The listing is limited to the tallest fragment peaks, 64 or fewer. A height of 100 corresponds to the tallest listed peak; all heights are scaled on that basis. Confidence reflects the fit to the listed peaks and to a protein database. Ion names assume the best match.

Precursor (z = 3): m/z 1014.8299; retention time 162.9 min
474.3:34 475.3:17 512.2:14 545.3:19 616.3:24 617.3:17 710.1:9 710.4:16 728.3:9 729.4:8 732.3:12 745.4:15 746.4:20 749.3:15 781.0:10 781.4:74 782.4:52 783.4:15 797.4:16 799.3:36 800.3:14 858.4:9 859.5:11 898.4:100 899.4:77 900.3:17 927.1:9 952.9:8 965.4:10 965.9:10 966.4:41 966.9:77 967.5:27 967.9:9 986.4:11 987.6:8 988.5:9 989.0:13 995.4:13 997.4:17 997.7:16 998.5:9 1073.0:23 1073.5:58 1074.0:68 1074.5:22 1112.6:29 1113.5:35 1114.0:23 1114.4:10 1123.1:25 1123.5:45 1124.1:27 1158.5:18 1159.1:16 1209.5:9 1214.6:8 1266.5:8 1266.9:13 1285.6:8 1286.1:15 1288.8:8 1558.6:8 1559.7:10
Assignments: 898.4 is b8; 781.4 is b7-H2O; 1073.5 is y19^2+; 966.4 is y17^2+; 799.3 is b7; 1113.5 is y20-H2O^2+; 474.3 is y4; 1112.6 is b10; 616.3 is y6; 545.3 is y5; 1158.5 is y21^2+; 745.4 is y7; 800.3 is b7 isotope; 512.2 is b4; 986.4 is y9; 1209.5 is b11; 728.3 is b6; 858.4 is y8; 1285.6 is b23^2+; 987.6 is y9 isotope
Plausible peptides: {"(ac)-VEQLDTAVITPAM(ox)LEEEEQLEAAGLER": 0.90}
Modifications: acetylation on the N-terminus and oxidation on M13 | Precursor error: -2.4 ppm | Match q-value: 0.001 | Protein match: Lymphoid-specific helicase (HELLS, Q9NRZ9) | Neutral mass: 3041.468 Da | Stretches of unproven order: V1-L4, D5-T6, I9-T10, A12-E18, G24-R27

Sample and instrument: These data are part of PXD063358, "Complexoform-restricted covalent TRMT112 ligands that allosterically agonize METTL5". Source species: Homo sapiens. Experimental condition: strain: Ramos; material: cells; extract: streptavidin enrichment of probe-labelled proteins (protein-directed ABPP); method: TMT multiplex, MS3, Orbitrap; multiplexed conditions: DMSO or competitors FWG-1A, FWG-1B, FWG-2A, FWG-2B (50 µM, 3 h) followed by alkyne probes FWG-3A, FWG-3B, FWG-4A, FWG-4B (10 µM, 1 h); fraction: 03. Digest: trypsin. Fragmentation | CID. Low-resolution MS/MS; allow 0.5 m/z on fragment masses.